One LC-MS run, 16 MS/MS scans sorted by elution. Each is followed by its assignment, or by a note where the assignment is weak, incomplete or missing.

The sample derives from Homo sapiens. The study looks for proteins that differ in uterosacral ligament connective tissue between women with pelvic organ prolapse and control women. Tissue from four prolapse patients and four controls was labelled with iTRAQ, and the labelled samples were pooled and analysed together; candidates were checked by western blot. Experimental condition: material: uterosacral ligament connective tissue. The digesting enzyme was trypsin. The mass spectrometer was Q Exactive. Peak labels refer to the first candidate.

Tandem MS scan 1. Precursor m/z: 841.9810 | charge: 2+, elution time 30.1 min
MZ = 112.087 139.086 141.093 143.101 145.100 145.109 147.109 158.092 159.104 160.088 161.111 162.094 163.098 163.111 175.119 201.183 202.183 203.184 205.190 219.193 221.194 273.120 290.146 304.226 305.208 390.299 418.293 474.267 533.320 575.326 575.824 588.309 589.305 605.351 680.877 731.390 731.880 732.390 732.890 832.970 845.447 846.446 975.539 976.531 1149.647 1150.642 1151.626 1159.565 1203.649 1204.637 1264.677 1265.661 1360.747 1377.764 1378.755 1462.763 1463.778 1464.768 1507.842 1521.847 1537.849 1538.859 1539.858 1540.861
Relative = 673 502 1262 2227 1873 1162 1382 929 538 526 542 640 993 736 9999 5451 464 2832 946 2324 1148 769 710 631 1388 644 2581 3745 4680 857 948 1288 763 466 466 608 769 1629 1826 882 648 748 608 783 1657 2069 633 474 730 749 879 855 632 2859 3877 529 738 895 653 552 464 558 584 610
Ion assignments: 175.119: y1 | 533.320: b2 | 474.267: y4 | 418.293: b1 | 1150.642: y7 | 575.824: y7^2+ | 158.092: y1-NH3 | 832.970: precursor-H2O^2+ | 1265.661: y8 | 273.120: y2-NH3 | 589.305: y5 | 290.146: y2 | 112.087: imm R-NH3 | 390.299: a1 | 605.351: b5^2+
Best hit: (+304.21)-LDK(+304.21)EN(+0.98)AIDR
Estimated probability: 45%
Runners-up: (+304.21)-LDK(+304.21)EN(+0.98)ALDR (confidence 45%)
I/L variants: identical fragment masses.

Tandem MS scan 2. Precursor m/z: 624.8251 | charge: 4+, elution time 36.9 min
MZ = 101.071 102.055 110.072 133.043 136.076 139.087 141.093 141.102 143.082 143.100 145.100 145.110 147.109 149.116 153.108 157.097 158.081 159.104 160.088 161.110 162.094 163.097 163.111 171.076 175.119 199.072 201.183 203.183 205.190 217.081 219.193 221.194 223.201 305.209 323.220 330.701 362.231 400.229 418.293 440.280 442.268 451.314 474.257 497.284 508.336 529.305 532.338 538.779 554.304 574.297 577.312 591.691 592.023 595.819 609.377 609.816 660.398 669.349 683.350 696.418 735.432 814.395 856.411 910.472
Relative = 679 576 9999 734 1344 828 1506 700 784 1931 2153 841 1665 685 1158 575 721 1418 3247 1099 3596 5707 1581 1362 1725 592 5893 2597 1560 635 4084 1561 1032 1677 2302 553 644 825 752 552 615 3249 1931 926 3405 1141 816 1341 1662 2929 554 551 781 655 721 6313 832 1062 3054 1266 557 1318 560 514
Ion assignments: 110.072: imm H | 609.816: b8^2+ | 508.336: y2 | 451.314: y1 | 683.350: b9^2+ | 574.297: b7^2+ | 474.257: b5^2+ | 305.209: intact tag | 538.779: b6^2+ | 814.395: b11^2+ | 696.418: y4 | 609.377: y3 | 442.268: b1 | 102.055: imm E | 856.411: b12-NH3^2+ | 735.432: b3
Best hit: (+304.21)-HRHPDEAAFFDTASTGK(+304.21) as its M+1 isotope
Estimated probability: 99%
Monoisotopic mass: 2494.2814 Da; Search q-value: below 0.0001

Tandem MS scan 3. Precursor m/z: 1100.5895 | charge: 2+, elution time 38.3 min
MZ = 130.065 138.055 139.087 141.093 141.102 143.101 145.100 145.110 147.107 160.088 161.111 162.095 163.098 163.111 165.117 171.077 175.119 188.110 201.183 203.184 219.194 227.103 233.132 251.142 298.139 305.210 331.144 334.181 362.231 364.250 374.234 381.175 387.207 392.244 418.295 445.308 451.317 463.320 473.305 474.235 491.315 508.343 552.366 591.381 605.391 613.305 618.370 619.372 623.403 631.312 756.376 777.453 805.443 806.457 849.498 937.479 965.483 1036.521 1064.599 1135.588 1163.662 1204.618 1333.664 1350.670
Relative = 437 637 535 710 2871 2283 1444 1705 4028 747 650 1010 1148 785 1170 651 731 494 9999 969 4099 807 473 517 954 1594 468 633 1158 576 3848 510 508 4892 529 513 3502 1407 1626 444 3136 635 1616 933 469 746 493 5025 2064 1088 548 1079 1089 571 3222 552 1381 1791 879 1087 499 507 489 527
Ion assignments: 619.372: b3 | 392.244: b1 | 451.317: y1 | 849.498: y5 | 491.315: b2 | 623.403: y3 | 1036.521: b6 | 473.305: b2-H2O | 552.366: y2 | 305.210: intact tag | 463.320: a2 | 965.483: b5 | 805.443: b4 | 1135.588: b7 | 777.453: a4 | 298.139: int(PEA) | 591.381: a3 | 1064.599: y7 | 364.250: a1 | 1350.670: b9 | 1204.618: b8-H2O | 1163.662: y8 | 1333.664: b9-NH3 | 605.391: y3-H2O | 331.144: int(C(+57.02)AV)
Best hit: (+304.21)-SVQWC(+57.02)AVSQPEATK(+304.21) as its M+1 isotope
Estimated probability: 99%
Monoisotopic mass: 2198.1615 Da; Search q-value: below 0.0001

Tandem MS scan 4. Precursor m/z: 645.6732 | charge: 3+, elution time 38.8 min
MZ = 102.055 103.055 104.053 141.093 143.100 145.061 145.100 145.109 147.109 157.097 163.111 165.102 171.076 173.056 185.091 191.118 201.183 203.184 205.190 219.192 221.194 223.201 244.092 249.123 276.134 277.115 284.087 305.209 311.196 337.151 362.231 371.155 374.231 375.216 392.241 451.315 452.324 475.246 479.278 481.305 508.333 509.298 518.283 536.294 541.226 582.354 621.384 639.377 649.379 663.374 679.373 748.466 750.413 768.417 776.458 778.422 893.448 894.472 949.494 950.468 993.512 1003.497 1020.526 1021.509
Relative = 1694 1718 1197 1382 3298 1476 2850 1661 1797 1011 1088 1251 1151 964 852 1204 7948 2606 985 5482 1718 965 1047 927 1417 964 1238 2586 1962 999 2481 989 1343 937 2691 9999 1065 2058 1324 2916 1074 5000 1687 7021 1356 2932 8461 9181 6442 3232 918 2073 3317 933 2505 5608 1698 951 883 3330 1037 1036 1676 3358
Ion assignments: 451.315: y1 | 639.377: y3 | 621.384: a4 | 536.294: b3 | 649.379: b4 | 778.422: b5 | 1021.509: b8 | 950.468: b7 | 750.413: y4-NH3 | 582.354: y2 | 392.241: b1 | 305.209: intact tag | 893.448: b6 | 102.055: imm E | 518.283: b3-H2O | 276.134: int(GAF) | 479.278: b2 | 104.053: imm M | 244.092: int(N(+0.98)GA) | 993.512: a8 | 1003.497: b8-H2O
Best hit: (+304.21)-SSGIEN(+0.98)GAFQGMK(+304.21)
Estimated probability: 90%
Runners-up: (+304.21)-SSGIENGAFQ(+0.98)GMK(+304.21) (confidence 10%)
Same sequence; the site is what is uncertain.
Monoisotopic mass: 1934.0029 Da; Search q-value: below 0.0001

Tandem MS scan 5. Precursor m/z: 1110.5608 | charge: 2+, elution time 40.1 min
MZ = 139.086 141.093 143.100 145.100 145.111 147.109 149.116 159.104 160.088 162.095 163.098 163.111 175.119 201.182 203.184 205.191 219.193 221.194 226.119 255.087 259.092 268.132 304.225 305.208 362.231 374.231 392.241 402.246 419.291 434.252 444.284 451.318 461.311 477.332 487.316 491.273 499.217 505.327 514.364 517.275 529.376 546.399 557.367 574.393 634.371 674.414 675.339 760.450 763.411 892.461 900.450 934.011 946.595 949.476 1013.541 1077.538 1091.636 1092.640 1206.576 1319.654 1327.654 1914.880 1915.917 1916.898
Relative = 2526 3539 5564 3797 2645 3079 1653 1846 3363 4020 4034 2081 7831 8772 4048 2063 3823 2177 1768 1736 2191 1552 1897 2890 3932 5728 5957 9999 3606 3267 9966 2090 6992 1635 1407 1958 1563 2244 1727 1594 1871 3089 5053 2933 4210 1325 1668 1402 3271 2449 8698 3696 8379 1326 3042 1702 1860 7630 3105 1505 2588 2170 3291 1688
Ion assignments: 402.246: y3 | 900.450: y8 | 175.119: y1 | 392.241: b1 | 634.371: b3 | 763.411: b4 | 1206.576: b8 | 1013.541: y9 | 1327.654: y12 | 892.461: b5 | 505.327: b2 | 1077.538: b7 | 675.339: y6 | 477.332: a2 | 517.275: y4 | 499.217: int(PQSAD) | 1319.654: b9 | 487.316: b2-H2O | 949.476: b6
Best hit: (+304.21)-SLEEEGQELPQSADVQR as its M+1 isotope
Estimated probability: 99%
Monoisotopic mass: 2218.1020 Da; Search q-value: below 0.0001

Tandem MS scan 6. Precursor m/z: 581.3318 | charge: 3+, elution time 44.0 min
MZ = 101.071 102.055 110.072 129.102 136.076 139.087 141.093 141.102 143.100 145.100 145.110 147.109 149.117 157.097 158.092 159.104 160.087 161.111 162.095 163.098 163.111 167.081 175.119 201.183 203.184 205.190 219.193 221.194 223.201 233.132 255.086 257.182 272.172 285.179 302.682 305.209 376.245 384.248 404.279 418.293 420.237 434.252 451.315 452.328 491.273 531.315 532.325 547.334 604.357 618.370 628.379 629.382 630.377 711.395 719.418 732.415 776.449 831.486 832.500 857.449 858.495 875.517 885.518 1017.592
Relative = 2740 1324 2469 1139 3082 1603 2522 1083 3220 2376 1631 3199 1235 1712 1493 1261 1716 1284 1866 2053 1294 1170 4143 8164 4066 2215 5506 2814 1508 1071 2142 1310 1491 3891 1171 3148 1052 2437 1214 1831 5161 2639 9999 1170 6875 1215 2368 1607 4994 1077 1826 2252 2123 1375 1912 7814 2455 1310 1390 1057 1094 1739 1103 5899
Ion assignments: 451.315: y1 | 732.415: b4 | 491.273: b2 | 420.237: b1 | 604.357: b3 | 305.209: intact tag | 101.071: imm Q | 711.395: y3 | 102.055: imm E | 831.486: b5
Best hit: (+304.21)-DALQVAQEMK(+304.21) as its M+1 isotope
Estimated probability: 99%
Monoisotopic mass: 1739.9701 Da; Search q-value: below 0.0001

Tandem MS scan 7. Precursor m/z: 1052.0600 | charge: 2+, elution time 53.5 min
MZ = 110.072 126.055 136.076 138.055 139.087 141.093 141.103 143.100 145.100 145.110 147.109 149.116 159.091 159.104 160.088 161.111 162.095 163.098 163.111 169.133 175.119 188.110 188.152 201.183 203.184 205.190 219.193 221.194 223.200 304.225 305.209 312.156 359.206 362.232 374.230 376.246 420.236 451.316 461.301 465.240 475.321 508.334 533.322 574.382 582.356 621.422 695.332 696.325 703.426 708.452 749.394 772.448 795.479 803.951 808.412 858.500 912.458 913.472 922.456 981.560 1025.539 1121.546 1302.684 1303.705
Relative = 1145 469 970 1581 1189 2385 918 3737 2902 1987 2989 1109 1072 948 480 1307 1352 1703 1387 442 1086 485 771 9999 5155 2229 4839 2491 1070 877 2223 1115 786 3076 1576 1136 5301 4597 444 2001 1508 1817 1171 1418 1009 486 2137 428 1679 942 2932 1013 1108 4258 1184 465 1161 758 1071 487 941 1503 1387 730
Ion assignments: 451.316: y1 | 305.209: intact tag | 695.332: b3 | 465.240: b1 | 508.334: y2 | 1121.546: b7 | 808.412: b4 | 795.479: y5 | 159.091: imm W | 922.456: b5 | 708.452: y4 | 981.560: y6 | 621.422: y3
Best hit: (+304.21)-C(+57.02)TELNQAWSSLGK(+304.21) as its M+1 isotope
Estimated probability: 99%
Monoisotopic mass: 2101.1087 Da; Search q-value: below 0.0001

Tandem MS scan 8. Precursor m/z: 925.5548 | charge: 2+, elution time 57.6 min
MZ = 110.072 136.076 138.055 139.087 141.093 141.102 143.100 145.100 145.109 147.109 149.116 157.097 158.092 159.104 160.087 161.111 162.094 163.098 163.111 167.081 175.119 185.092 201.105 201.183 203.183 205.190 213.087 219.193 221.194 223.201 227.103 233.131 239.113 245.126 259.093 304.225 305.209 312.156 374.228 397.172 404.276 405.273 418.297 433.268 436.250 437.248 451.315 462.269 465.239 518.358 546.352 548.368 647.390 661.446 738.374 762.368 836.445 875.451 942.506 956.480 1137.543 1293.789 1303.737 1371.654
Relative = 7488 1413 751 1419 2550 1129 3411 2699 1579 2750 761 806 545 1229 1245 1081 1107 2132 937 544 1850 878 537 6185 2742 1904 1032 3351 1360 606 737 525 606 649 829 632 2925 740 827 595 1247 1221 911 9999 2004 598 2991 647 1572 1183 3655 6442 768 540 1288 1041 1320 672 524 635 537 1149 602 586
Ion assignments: 433.268: b1 | 548.368: y2 | 546.352: b2 | 451.315: y1 | 305.209: intact tag | 405.273: a1 | 518.358: a2 | 312.156: int(PDV) | 1303.737: y9 | 661.446: y3 | 942.506: b6
Best hit: (+304.21)-QIPSPDVFLPK(+304.21) as its M+1 isotope
Estimated probability: 99%
Monoisotopic mass: 1848.0970 Da; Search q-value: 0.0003

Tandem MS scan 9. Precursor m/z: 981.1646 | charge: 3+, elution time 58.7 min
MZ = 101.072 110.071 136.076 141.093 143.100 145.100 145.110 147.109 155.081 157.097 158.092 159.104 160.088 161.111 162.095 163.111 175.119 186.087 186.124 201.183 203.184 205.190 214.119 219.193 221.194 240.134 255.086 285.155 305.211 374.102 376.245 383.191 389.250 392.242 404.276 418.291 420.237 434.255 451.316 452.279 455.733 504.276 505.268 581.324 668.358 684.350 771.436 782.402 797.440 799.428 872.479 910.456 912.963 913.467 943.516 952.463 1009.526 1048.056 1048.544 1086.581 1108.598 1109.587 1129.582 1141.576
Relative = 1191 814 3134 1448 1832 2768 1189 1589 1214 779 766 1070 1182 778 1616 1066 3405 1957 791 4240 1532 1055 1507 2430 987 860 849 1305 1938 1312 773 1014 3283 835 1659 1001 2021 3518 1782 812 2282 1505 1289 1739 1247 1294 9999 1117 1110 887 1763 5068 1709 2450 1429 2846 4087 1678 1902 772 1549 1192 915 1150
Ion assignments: 771.436: y7 | 910.456: b5 | 1009.526: b6 | 434.255: b1 | 175.119: y1 | 389.250: y3 | 305.211: intact tag | 872.479: y8 | 581.324: b2 | 1108.598: b7 | 504.276: y4 | 943.516: y9 | 285.155: int(VGQ) | 668.358: b3 | 101.072: imm Q | 782.402: b4 | 383.191: int(PGID) | 186.124: y3-H2O^2+ | 158.092: y1-NH3
Best hit: (+304.21)-EFSNQVVGQVNVEM(+15.99)DATPGIDLTR as its M+2 isotope
Estimated probability: 95%
Monoisotopic mass: 2938.4649 Da; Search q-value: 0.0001

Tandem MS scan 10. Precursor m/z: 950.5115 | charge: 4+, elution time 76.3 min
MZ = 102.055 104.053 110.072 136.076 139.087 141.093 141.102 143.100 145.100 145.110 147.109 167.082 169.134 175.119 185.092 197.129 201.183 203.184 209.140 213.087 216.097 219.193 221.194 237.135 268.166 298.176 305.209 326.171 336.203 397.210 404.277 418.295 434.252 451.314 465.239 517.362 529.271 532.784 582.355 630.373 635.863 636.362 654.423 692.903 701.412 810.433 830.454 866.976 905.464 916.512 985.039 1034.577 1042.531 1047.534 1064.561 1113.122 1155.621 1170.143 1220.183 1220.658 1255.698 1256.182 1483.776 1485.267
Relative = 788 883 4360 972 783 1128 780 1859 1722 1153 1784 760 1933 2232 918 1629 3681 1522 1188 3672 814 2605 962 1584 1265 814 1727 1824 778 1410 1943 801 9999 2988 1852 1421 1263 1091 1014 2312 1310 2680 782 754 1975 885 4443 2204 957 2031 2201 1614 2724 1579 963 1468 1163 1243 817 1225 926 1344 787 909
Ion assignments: 434.252: b1 | 830.454: b5 | 110.072: imm H | 213.087: int(PD) | 1042.531: b7 | 630.373: b3 | 175.119: y1 | 866.976: y15^2+ | 985.039: y17^2+ | 916.512: y16^2+ | 701.412: b4 | 169.134: int(PV-CO) | 326.171: int(PDI) | 197.129: int(PV) | 1034.577: y18^2+ | 237.135: int(VH) | 1047.534: y9-NH3 | 397.210: int(PVAE) | 268.166: int(PVA) | 529.271: y4 | 209.140: int(VH-CO) | 1155.621: b8 | 532.784: y9^2+ | 1064.561: y9 | 1255.698: y23^2+ | 185.092: int(PD-CO) | 810.433: y14^2+ | 104.053: imm M | 216.097: int(TN) | 102.055: imm E | 1483.776: y27^2+ | 336.203: int(VVH)
Best hit: (+304.21)-EPVAEPDIMATNGVVHVITNVLQPPANRPQER as its M+3 isotope
Estimated probability: 65%
Runners-up: (+304.21)-EPVAEPDIMATN(+0.98)GVVHVITNVLQPPANRPQER as its M+2 isotope (confidence 35%)
The 1 Da shift has two readings: isotope or deamidation.

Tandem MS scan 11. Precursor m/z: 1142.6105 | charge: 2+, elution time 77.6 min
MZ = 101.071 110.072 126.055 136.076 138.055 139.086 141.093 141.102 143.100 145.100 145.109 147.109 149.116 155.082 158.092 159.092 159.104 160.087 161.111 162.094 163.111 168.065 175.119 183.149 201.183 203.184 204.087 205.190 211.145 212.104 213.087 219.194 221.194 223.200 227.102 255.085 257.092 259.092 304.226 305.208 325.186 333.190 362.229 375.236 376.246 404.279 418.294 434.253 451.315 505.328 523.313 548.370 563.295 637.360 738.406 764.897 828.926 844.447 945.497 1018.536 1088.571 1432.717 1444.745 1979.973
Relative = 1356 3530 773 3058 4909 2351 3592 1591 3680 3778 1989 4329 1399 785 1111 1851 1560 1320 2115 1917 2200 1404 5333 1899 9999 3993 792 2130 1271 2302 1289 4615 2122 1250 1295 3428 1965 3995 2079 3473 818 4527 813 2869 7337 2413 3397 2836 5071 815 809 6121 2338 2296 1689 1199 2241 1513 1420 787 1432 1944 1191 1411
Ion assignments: 376.246: b1 | 175.119: y1 | 333.190: y3 | 637.360: b3 | 1432.717: y14 | 159.092: imm W | 738.406: b4 | 1088.571: y11 | 101.071: imm Q | 764.897: y15-NH3^2+ | 158.092: y1-NH3 | 523.313: b2
Best hit: (+304.21)-AFNTISAWALQSGALDASR as its M+1 isotope
Estimated probability: 80%
Runners-up: something else (confidence 20%)

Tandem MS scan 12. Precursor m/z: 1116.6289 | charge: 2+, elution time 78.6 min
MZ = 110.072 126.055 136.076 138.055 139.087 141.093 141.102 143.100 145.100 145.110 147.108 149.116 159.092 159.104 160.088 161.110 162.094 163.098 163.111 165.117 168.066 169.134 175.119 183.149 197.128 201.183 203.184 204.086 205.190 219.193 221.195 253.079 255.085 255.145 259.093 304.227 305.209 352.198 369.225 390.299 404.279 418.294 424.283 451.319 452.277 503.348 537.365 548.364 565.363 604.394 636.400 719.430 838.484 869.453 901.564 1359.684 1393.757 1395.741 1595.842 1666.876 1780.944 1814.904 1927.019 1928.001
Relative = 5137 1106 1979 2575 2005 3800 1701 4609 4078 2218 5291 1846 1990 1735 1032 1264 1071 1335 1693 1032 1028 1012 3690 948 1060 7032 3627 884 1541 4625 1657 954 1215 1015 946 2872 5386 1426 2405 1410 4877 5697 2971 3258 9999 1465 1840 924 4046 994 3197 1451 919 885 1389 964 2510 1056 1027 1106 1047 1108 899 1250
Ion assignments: 452.277: b1 | 305.209: intact tag | 565.363: b2 | 175.119: y1 | 636.400: b3 | 424.283: a1 | 1393.757: y12 | 369.225: y3 | 159.092: imm W | 537.365: a2 | 719.430: b4-H2O | 352.198: y3-NH3 | 1666.876: y15 | 1595.842: y14 | 255.145: y2-NH3 | 838.484: b5 | 869.453: y7
Best hit: (+304.21)-FLATTPNSLLVSWQPPR as its M+1 isotope
Estimated probability: 85%
Runners-up: something else (confidence 15%)
Monoisotopic mass: 2230.2417 Da; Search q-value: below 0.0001

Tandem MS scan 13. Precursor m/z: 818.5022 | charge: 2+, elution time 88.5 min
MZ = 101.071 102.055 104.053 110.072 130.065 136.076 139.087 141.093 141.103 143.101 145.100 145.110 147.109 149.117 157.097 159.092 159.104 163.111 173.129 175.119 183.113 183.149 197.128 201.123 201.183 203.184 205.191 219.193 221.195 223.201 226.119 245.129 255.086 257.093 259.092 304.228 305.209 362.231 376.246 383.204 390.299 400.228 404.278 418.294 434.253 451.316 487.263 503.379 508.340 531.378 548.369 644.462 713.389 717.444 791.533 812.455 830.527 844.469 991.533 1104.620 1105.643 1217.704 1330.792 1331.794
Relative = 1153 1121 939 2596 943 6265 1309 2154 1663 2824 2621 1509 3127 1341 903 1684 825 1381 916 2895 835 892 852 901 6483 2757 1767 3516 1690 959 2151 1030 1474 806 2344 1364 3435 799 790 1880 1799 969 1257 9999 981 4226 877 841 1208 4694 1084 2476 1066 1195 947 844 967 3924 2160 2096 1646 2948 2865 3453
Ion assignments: 418.294: b1 | 531.378: b2 | 844.469: y7 | 1217.704: y10 | 175.119: y1 | 644.462: b3 | 991.533: y8 | 1104.620: y9 | 383.204: y3-NH3 | 390.299: a1 | 101.071: imm Q | 400.228: y3 | 791.533: b4 | 487.263: y4 | 503.379: a2
Best hit: (+304.21)-LLLFPFLSPQR as its M+1 isotope
Estimated probability: 99%
Monoisotopic mass: 1633.9863 Da; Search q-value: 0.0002

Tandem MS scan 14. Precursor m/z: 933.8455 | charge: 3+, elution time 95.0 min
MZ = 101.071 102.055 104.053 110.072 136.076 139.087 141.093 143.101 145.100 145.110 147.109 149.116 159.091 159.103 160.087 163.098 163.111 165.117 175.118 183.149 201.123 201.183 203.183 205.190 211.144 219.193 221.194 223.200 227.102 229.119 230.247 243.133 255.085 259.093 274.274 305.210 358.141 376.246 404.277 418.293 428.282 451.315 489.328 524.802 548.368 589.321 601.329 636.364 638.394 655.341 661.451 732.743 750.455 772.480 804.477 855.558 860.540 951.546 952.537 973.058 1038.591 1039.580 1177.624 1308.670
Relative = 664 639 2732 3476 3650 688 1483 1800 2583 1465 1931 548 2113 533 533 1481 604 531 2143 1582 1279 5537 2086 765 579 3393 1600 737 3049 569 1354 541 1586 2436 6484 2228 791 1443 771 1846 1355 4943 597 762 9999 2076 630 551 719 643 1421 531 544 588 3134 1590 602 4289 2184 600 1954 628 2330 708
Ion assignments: 548.368: y2 | 451.315: y1 | 951.546: b6 | 804.477: b5 | 104.053: imm M | 1177.624: b8 | 305.210: intact tag | 376.246: b1 | 661.451: y3 | 358.141: int(PEM) | 1308.670: b9 | 101.071: imm Q | 102.055: imm E | 860.540: y5 | 489.328: b2 | 772.480: y4-NH3
Best hit: (+304.21)-ALSVEFPEMMSEVIAAQLPK(+304.21) as its M+1 isotope
Estimated probability: 99%
Monoisotopic mass: 2797.5219 Da; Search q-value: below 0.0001

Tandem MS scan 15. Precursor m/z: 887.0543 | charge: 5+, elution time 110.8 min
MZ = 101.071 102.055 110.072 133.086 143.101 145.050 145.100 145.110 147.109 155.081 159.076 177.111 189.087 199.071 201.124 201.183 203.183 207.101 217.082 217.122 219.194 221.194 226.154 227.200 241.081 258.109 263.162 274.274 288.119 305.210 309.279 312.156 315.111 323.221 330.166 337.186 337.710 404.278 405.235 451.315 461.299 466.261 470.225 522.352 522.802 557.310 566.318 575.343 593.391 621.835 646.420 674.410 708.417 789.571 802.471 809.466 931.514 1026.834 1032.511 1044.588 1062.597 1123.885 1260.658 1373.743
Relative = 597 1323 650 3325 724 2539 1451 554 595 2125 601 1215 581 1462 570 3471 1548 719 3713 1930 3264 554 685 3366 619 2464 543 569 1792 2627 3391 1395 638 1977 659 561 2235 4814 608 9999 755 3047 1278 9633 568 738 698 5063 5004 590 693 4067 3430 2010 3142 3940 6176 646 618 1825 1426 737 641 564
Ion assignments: 451.315: y1 | 522.352: y2 | 931.514: b6 | 575.343: b3 | 593.391: y3 | 404.278: b1 | 674.410: b4 | 809.466: y5 | 217.082: int(SE) | 708.417: y4 | 802.471: b5 | 305.210: intact tag | 258.109: int(QE) | 155.081: int(PG) | 1044.588: b7 | 288.119: int(TDA) | 199.071: int(SE-H2O) | 1062.597: y8 | 102.055: imm E | 470.225: int(PGVTD) | 461.299: b2 | 330.166: int(ELS) | 110.072: imm H | 1260.658: b9 | 315.111: int(C(+57.02)PG) | 405.235: y5^2+ | 101.071: imm Q | 189.087: int(SE-CO) | 201.124: int(LS) | 522.802: y8-H2O^2+ | 1373.743: b10
Best hit: (+304.21)-VGNVQELSELSEQVLETLHDAMHETLC(+57.02)PGVTDAAK(+304.21) as its M+2 isotope
Estimated probability: 85%
Runners-up: something else (confidence 15%)
Monoisotopic mass: 4428.2402 Da; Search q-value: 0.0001

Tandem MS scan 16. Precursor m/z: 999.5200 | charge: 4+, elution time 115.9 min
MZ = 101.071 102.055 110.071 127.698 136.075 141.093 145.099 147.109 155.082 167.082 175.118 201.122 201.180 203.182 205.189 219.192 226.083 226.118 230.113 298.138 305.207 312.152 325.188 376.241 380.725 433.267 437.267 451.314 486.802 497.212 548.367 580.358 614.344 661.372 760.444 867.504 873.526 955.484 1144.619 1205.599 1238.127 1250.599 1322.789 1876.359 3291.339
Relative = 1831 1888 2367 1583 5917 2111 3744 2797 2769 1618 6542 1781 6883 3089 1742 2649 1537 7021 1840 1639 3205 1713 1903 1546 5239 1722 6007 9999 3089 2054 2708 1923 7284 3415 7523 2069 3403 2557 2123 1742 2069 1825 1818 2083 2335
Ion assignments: 760.444: b4 | 226.118: int(APG) | 175.118: y1 | 661.372: b3 | 873.526: b5 | 305.207: intact tag | 955.484: y9 | 110.071: imm H | 1238.127: y24^2+ | 102.055: imm E | 230.113: int(TGA) | 101.071: imm Q | 433.267: b1
Best hit: (+304.21)-QVEVIVDTGAMAPGAPQVQAEEAELTVEAGHTATLR as its M+2 isotope
Estimated probability: 60%
Runners-up: something else (confidence 40%)